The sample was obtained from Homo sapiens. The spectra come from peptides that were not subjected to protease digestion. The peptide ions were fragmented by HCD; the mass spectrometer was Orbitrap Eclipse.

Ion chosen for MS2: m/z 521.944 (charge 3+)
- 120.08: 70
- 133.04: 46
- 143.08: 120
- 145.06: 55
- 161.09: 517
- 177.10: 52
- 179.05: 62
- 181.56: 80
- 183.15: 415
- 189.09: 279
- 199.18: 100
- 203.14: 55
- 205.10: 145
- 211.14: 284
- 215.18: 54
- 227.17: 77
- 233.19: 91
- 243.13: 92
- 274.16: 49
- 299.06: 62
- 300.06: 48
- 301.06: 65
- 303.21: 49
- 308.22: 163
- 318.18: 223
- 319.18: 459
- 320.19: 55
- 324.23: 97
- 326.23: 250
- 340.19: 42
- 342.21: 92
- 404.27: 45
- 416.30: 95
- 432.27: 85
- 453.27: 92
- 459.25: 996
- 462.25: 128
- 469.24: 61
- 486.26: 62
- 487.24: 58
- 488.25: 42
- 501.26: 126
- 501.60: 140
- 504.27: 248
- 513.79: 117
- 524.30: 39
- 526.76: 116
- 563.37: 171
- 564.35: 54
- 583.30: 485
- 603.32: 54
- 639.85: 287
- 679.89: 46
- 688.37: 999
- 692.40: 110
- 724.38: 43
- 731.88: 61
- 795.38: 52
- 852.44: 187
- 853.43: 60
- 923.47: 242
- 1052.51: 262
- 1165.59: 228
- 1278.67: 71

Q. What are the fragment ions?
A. imm F 120.08, imm C(cam) 133.04, a2 161.09, int PL-CO 183.15, b2 189.09, int LL-CO 199.18, int PL 211.14, int LL 227.17, int LE 243.13, y2 303.21, int PLL 324.23, y3 416.30, int PLLE 453.27, y11^3 459.25, y7^2 462.25, int PLLEA 524.30, y8^2 526.76, y4 563.37, y9^2 583.30, y10^2 639.85, y11^2 688.37, y5 692.40, y12^2 731.88, y6 852.44, y7 923.47, y8 1052.51, y9 1165.59, y10 1278.67

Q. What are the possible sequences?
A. TSPLLEAC[Carbamidomethyl]EFLRK
Probability: 99%